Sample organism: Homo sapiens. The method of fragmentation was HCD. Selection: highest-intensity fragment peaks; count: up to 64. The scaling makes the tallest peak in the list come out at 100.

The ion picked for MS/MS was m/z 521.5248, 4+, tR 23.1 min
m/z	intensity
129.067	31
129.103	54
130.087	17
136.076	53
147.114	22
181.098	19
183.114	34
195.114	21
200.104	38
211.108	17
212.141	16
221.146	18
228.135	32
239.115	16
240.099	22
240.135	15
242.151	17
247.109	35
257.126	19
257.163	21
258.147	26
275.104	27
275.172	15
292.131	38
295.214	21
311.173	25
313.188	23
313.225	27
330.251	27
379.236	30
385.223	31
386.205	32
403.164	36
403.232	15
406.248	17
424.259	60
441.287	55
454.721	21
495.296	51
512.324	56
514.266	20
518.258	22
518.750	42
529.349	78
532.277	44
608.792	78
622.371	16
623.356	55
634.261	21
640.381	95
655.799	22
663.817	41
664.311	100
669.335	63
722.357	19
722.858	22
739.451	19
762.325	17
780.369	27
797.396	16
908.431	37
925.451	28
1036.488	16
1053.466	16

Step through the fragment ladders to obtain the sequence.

Precursor neutral mass is 2082.070 Da (m/z 521.5248, charge state 4+).

Series: y; read from: C-terminus; start: water plus a proton (19.018):
y1 147.114: +128.096 = K
y2 275.172: +128.058 = Q
y3 403.232: +128.060 = Q
y4 532.277: +129.045 = E
y5 669.335: +137.058 = H
y6 797.396: +128.061 = Q
y7 925.451: +128.055 = Q
From: last y ion; to: whole peptide (MH+); difference: 1157.63 = residues not identified by this step

b series, N-terminal residue first, counted from a proton (1.007):
b? 313.225: +312.218 = tentatively R + R
b? 441.287: +128.062 = Q
b? 512.324: +71.037 = A
b? 640.381: +128.057 = Q
b? 739.451: +99.070 = V

Across the two ladders, b 739.451 to the complement of y 925.451: 419.18 = residues not identified by this step

These singly charged ions give only part of the sequence: <312.218>QAQV<419.18>QQHEQQK.

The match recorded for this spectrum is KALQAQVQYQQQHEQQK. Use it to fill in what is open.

312.218 = KAL (calculated 312.216)
419.18 = QYQ (calculated 419.180)
Its calculated mass is 2082.061 Da, and the precursor gives 2082.070.

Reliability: 99%
Matched peaks:
y1: 147.114
y2: 275.172
y3: 403.232
y4: 532.277
y5: 669.335
y6: 797.396
y7: 925.451
y9++: 608.792
y11++: 722.357
b3: 313.225
b4: 441.287
b4++: 221.146
b5: 512.324
b6: 640.381
b7: 739.451
y1-H2O: 129.103
y1-NH3: 130.087
y2-H2O: 257.163
y2-NH3: 258.147
y3-H2O: 385.223
y3-NH3: 386.205
y4-H2O: 514.266
y6-NH3: 780.369
y7-NH3: 908.431
y7-NH3++: 454.721
y8-NH3: 1036.488
y8-H2O++: 518.258
y8-NH3++: 518.750
y10-H2O++: 663.817
y10-NH3++: 664.311
b2-NH3: 183.114
b3-H2O: 295.214
b4-NH3: 424.259
b4-H2O++: 212.141
b5-NH3: 495.296
b6-H2O: 622.371
b6-NH3: 623.356
internal QA: 200.104
internal QV: 228.135
internal LQ: 242.151
internal QQ: 257.126
internal QY: 292.131
internal ALQ: 313.188
Imm-Y: 136.076
y11++ isotope: 722.858